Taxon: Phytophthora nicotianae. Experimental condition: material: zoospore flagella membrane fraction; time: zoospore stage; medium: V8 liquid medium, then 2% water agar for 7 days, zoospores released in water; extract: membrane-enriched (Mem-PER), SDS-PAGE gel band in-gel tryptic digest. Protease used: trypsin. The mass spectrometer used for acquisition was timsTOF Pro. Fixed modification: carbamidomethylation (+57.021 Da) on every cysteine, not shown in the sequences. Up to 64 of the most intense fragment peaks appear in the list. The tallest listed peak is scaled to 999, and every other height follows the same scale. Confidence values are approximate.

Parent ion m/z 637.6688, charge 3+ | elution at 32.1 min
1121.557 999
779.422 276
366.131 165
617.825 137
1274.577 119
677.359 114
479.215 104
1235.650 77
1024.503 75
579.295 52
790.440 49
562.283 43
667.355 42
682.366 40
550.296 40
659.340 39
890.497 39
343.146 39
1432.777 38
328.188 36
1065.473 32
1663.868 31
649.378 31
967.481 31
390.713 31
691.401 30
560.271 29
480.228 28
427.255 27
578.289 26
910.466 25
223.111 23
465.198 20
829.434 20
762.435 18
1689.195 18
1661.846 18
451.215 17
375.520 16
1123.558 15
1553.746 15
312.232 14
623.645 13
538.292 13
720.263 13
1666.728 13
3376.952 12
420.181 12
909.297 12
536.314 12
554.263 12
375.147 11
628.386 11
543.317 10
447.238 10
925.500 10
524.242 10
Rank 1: SYDLVVIPGGMPGAEHLR [confident]
Formula: C85H135N23O25S | Precursor mass error: +6.6 ppm | Intensity explained: 72% | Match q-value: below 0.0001 | Precursor neutral mass: 1909.985 Da
Annotated peaks: {"1121.557": "y_11+", "779.422": "y_7+", "366.131": "b_3+", "617.825": "y_12++", "677.359": "b_6+", "479.215": "b_4+", "1024.503": "y_10+", "790.440": "b_7+", "667.355": "y_13++", "682.366": "y_6+", "659.340": "b_6-H2O+", "343.146": "internal-PGGM", "1432.777": "y_14+", "328.188": "internal-DLV", "967.481": "y_9+", "560.271": "b_5-H2O+", "427.255": "internal-DLVV", "578.289": "b_5+", "910.466": "y_8+", "223.111": "a_2+", "312.232": "internal-LVV"}